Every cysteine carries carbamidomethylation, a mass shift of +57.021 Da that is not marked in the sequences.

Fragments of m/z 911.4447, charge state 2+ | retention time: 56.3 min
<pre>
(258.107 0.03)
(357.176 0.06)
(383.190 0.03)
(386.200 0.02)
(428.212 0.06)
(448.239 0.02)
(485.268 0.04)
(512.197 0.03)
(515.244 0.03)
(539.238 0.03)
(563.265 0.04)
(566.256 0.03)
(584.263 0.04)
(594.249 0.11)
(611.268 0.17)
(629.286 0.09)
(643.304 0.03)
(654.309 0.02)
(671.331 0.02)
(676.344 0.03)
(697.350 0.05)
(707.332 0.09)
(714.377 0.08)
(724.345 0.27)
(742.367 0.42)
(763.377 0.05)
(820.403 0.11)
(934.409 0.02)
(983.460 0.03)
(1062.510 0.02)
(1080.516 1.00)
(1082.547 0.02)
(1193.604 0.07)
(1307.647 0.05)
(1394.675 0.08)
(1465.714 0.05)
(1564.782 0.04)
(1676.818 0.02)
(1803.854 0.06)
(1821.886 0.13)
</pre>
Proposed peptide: GAEVASNIPYGSLDEATK, probability 99%
Calculated monoisotopic mass: 1820.8792 Da
Error: -2.4 ppm
Cleavages seen: 12 of 17
From protein: trypsin (CfI-A, Q8QGV1)
Precursor neutral mass: 1820.875 Da
Stretches of unproven order: G1-E3, E15-K18
Peaks accounted for:
258.107: b(3)+
357.176: b(4)+
386.200: ASNI internal
428.212: b(5)+
448.239: y(4)+
515.244: b(6)+
563.265: y(5)+
611.268: b(7)-H2O+
629.286: b(7)+
676.344: y(6)+
714.377: a(8)+
724.345: y(14)-H2O++
742.367: b(8)+
763.377: y(7)+
820.403: y(8)+
983.460: y(9)+
1062.510: y(10)-H2O+
1080.516: y(10)+
1193.604: y(11)+
1307.647: y(12)+
1394.675: y(13)+
1465.714: y(14)+
1564.782: y(15)+
1821.886: precursor+

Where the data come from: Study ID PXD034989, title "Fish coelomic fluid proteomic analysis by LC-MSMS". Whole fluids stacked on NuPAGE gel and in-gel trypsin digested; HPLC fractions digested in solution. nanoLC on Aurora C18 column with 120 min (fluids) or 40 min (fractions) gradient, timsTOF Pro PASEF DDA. Enzyme used for proteolysis: trypsin. The data come from timsTOF Pro.